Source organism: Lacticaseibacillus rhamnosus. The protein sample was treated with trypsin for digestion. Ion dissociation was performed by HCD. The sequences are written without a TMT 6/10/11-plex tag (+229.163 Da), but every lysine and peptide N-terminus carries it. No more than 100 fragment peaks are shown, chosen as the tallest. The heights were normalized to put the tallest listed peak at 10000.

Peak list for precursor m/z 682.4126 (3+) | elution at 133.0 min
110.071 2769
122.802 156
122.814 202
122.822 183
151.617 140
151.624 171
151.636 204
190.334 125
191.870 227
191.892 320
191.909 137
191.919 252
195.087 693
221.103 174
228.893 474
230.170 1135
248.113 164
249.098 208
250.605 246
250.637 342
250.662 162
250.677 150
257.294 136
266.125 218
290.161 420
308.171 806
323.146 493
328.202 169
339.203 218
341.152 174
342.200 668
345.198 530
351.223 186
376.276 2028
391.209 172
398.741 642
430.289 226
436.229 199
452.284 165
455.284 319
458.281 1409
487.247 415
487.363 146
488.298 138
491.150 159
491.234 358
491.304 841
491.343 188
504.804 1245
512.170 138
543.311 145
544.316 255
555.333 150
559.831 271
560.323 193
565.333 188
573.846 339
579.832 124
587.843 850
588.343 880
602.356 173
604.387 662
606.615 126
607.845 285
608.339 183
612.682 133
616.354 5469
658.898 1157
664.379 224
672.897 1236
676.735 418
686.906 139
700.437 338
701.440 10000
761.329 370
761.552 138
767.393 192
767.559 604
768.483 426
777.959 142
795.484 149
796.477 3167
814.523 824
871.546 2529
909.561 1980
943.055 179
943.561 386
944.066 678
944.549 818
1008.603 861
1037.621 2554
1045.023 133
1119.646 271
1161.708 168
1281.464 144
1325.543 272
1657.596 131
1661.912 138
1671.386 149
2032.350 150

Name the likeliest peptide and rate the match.
- DLPQLIQHGLPLDK (confidence 0.99)

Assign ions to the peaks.
immonium H 110.071 | int. HG 195.087 | cleaved tag 230.170 | int. QH 266.125 | int. HGL 308.171 | int. QHG 323.146 | int. LPQ 339.203 | b(1) 345.198 | y(4)++ 351.223 | y(1) 376.276 | a(2) 430.289 | int. IQHG 436.229 | int. LPQL 452.284 | b(2) 458.281 | y(2) 491.304 | y(7)++ 504.804 | b(3) 555.333 | y(8)-H2O++ 559.831 | y(8)-NH3++ 560.323 | b(8)++ 587.843 | b(8)++ 13C 588.343 | y(3) 604.387 | b(9)-NH3++ 607.845 | b(9)++ 616.354 | b(10)-NH3++ 664.379 | b(10)++ 672.897 | prec-NH3+++ 676.735 | y(4) 701.440 | a(5) 768.483 | b(12)++ 777.959 | b(5) 796.477 | y(5) 814.523 | y(6) 871.546 | b(6) 909.561 | y(7) 1008.603 | b(7) 1037.621 | y(8)-NH3 1119.646

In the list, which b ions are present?
b1, b2, b3, b5, b6, b7, b8, b9, b10 and b12.

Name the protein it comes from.
Pyruvate dehydrogenase E1 component subunit alpha (pdhA, A0A171J9C0), residues 106 to 119.

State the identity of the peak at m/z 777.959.
The peak at m/z 777.959 comes from b(12)++, that is, the first 12 residues (DLPQLIQHGLPL), charge 2+.